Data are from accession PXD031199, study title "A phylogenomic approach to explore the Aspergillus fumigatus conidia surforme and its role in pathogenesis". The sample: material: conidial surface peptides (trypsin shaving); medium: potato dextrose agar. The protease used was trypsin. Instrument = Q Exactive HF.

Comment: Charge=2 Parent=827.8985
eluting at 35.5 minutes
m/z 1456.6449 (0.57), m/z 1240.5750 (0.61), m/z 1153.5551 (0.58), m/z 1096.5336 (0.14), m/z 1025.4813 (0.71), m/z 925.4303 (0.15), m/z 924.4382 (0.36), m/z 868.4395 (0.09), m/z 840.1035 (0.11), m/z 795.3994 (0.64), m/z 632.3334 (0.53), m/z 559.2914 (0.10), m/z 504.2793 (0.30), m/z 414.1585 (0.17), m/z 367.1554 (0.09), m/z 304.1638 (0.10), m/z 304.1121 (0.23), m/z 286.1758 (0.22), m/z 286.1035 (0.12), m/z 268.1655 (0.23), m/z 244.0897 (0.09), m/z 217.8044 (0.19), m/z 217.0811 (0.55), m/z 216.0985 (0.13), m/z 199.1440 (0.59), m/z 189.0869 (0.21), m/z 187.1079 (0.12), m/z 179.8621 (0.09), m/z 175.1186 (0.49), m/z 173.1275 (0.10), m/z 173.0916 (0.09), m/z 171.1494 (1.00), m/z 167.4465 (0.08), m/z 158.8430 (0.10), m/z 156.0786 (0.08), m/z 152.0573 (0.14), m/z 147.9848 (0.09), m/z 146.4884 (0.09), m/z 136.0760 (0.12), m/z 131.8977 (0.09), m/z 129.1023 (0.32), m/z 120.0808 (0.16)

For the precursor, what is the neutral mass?
1653.782 Da, which is the difference m/z − 1.00728 multiplied by 2.

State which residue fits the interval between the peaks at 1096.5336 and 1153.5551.
A residue mass of 57.0215, that of glycine (G), matches the observed gap of 57.0215.

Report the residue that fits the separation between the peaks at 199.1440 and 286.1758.
They sit 87.0318 apart, and that matches serine (S) (residue mass 87.0320).

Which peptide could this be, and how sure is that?
VVSESGATEYGATVER
Probability correct: 99%

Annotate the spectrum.
a2 (171.1494), y9 (1025.4813), y7 (795.3994), y12 (1240.5750), b2 (199.1440), y11 (1153.5551), y14 (1456.6449), internal SE (217.0811), y6 (632.3334), y1 (175.1186), y8 (924.4382), y4 (504.2793), internal SES (304.1121), b3-H2O (268.1655), b3 (286.1758), internal SE-CO (189.0869), y10 (1096.5336), internal SGA (216.0985), Imm-Y (136.0760), internal VS (187.1079), internal SES-H2O (286.1035), y2 (304.1638), internal AT (173.0916)

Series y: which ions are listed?
y1, y2, y4, y6, y7, y8, y9, y10, y11, y12 and y14.